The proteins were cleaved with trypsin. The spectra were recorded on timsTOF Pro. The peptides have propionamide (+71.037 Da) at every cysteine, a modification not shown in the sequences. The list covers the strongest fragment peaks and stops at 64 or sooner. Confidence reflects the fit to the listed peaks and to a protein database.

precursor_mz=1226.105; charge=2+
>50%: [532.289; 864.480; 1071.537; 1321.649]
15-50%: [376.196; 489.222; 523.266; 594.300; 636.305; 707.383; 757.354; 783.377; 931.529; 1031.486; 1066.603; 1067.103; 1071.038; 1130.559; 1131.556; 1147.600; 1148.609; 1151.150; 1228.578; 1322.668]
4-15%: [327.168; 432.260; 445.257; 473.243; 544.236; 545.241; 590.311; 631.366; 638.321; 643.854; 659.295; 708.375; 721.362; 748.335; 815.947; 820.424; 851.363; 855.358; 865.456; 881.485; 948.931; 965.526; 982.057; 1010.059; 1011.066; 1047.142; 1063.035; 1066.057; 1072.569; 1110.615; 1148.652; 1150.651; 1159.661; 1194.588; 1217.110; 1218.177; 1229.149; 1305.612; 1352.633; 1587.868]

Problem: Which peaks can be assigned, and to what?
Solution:
376.196  y3 +SNR
523.266  y4 +F
594.300  y5 +A
707.383  y6 +I
1147.600  y10
1321.649  y11 +C
1071.038  y18^2+
636.305  b5
783.377  b6 +F
1031.486  b8 +TF
1130.559  b9 +V
1217.110  parent-18^2+
473.243  int PLDF
1071.537  y18^2+ isotope
1131.556  b9 isotope
1148.609  y10 isotope

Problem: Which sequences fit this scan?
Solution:
* FYPLDFTFVCPTEIIAFSNR, confident, 99%

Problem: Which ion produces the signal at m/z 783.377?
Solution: That peak, m/z 783.377, is b6: the first 6 residues (FYPLDF), charge 1+.